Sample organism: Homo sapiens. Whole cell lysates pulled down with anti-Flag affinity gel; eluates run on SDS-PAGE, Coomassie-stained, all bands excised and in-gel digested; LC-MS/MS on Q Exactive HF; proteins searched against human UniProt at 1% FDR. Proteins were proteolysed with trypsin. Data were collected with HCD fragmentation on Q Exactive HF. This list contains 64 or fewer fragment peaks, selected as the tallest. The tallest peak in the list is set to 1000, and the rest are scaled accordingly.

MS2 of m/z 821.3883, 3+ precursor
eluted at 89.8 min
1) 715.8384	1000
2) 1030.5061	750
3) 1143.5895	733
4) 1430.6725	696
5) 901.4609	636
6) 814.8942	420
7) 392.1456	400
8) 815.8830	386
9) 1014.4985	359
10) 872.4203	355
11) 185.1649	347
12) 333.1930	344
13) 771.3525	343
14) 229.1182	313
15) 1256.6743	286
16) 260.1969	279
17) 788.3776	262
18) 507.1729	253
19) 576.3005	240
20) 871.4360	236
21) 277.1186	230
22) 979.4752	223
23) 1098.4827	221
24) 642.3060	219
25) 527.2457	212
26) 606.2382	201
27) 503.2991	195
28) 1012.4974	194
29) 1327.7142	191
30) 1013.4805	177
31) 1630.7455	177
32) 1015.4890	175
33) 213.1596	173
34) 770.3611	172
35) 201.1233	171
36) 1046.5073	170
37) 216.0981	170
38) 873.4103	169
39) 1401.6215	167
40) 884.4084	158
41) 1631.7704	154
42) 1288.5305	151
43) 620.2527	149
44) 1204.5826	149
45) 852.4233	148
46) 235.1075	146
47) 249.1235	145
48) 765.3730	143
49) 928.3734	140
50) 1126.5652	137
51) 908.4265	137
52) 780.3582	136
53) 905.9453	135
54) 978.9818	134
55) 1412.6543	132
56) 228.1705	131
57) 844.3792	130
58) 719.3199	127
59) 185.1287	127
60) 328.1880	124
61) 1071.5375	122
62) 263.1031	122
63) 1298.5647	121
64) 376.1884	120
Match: IDFEDVIAEPEGTH(cam)SFDGIWK - good
Modified residues: carbamidomethylation on H14
Chemical formula: C112H160N26O37
Mass error: -0.3 ppm
Share of listed intensity explained: 39%
Bonds covered: 13 of 20
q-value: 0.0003
Source protein: Caveolin-1 (CAV1, Q03135)
Protein positions: 66-86
Protein's organism: Homo sapiens
Residues the ladder does not order: I1-D2, P10-E11, G12-T13, S15-D17, G18-I19, W20-K21
Peak assignments: 715.8384 = y12++; 1430.6725 = y12; 392.1456 = int(DFE); 815.8830 = y14++; 872.4203 = y15++; 333.1930 = y2; 771.3525 = y13-H2O++; 229.1182 = b2; 507.1729 = int(DFED); 979.4752 = y17++; 503.2991 = y4; 1630.7455 = y14; 201.1233 = a2; 1046.5073 = y8; 620.2527 = b5; 1204.5826 = y10; 852.4233 = y7; 780.3582 = y13++; 1412.6543 = y12-H2O; 719.3199 = b6; 328.1880 = int(DVI); 376.1884 = b3